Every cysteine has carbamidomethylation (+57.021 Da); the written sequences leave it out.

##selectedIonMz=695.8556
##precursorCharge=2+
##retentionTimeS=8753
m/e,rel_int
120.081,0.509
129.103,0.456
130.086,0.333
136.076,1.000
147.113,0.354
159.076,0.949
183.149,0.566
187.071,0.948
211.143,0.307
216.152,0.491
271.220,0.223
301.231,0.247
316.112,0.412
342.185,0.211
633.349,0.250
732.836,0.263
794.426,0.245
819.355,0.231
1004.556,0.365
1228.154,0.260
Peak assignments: imm. F at 120.081; y(1)-H2O at 129.103; y(1)-NH3 at 130.086; y(1) at 147.113; a(2) at 159.076; int. PI-CO at 183.149; b(2) at 187.071; int. PI at 211.143; b(3) at 316.112; y(7) at 794.426; y(9) at 1004.556
Peptide candidates:
* DAEAPIFACLVGK [very likely, 90%]
Modifications: only the fixed ones
Formula: C62H99N15O19S
Calculated monoisotopic mass: 1389.6962 Da
Intensity explained: 63%
Cleavages seen: 5 of 12
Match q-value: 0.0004
Species: Proteus mirabilis

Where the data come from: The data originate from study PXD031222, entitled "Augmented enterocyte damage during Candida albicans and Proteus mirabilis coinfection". The study covers Candida albicans and Proteus mirabilis HI4320. Sample details: strain: HI4320; medium: KBM cell culture medium; treatment: none (unconditioned medium); time: 5 h. Digestion: trypsin. The measurements were made on Q Exactive HF.